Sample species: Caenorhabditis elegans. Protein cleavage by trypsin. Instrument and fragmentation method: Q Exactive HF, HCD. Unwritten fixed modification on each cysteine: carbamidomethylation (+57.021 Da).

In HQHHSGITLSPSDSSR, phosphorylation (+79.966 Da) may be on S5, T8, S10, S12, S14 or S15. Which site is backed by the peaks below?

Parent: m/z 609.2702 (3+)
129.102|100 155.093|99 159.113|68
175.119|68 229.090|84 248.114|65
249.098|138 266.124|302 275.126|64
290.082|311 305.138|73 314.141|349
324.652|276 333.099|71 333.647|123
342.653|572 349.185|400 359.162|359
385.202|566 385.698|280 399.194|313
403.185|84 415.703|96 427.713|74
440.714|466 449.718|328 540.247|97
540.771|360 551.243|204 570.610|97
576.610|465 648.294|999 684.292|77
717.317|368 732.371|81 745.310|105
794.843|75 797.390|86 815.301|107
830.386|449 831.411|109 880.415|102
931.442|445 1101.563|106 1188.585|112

The modification is placed on S10, which gives HQHHSGITLS(+79.97)PSDSSR. A fit to b8²⁺ at 449.718 and y7 at 815.301 is obtained with S10 and not with T8. It is S10, and not S12, that fits y6²⁺ at 324.652, y5 at 551.243 and y6 at 648.294. When tested against y6²⁺ at 324.652, y3 at 349.185 and y6 at 648.294, the placement at S10 holds and the placement at S14 does not.

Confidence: 0.99
Peaks accounted for: y1 175.119, b2-H2O 248.114, b2-NH3 249.098, b2 266.124, internal-HH 275.126, b5-H2O²⁺ 305.138, b5²⁺ 314.141, y6²⁺ 324.652, b6-H2O²⁺ 333.647, b6²⁺ 342.653, y3 349.185, y7-H3PO4²⁺ 359.162, b7²⁺ 399.194, b3 403.185, y8-H3PO4²⁺ 415.703, b8-H2O²⁺ 440.714, b8²⁺ 449.718, b4 540.247, b10-H3PO4²⁺ 540.771, y5 551.243, precursor-H3PO4³⁺ 576.610, y6 648.294, b6 684.292, y7-H3PO4 717.317, b7 797.390, y7 815.301, b8-H2O 880.415, y9-H3PO4 931.442, y11-H3PO4 1101.563, y12-H3PO4 1188.585